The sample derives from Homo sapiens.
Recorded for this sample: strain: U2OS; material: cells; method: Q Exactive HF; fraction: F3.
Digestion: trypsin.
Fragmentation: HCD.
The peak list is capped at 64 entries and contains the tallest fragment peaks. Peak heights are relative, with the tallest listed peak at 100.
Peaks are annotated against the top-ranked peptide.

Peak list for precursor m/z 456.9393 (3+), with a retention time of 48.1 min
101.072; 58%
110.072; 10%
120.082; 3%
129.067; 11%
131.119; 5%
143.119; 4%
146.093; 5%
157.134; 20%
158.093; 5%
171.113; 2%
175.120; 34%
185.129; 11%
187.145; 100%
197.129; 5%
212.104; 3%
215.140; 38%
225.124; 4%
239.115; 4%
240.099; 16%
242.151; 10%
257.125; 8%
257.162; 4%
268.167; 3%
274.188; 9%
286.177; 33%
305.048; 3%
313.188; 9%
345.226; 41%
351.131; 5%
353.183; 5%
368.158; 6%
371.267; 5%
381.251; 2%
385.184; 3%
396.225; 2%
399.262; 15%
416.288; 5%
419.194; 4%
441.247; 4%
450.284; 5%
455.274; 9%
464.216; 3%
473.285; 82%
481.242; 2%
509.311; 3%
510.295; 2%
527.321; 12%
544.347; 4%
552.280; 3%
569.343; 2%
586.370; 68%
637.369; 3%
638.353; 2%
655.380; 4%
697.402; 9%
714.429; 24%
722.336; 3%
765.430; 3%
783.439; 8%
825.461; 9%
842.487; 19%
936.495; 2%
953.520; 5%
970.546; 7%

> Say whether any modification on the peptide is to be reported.
No, nothing to report.

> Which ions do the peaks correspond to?
101.072 (Q immonium) | 143.119 (AV-28 internal) | 157.134 (LA-28 internal) | 158.093 (y1-17) | 171.113 (AV internal) | 175.120 (y1) | 185.129 (LA internal) | 187.145 (a2) | 197.129 (b2-18) | 215.140 (b2) | 242.151 (LQ internal) | 257.125 (QQ internal) | 257.162 (y2-17) | 268.167 (b3-18) | 274.188 (y2) | 286.177 (b3) | 313.188 (ALQ internal) | 345.226 (y3) | 371.267 (a4) | 381.251 (b4-18) | 385.184 (QQQ internal) | 399.262 (b4) | 441.247 (ALQQ internal) | 455.274 (y4-18) | 473.285 (y4) | 509.311 (b5-18) | 510.295 (b5-17) | 527.321 (b5) | 569.343 (y5-17) | 586.370 (y5) | 637.369 (b6-18) | 638.353 (b6-17) | 655.380 (b6) | 697.402 (y6-17) | 714.429 (y6) | 765.430 (b7-18) | 783.439 (b7) | 825.461 (y7-17) | 842.487 (y7) | 953.520 (y8-17) | 970.546 (y8)

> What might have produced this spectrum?
TLALQQQLQAVR, probability 0.99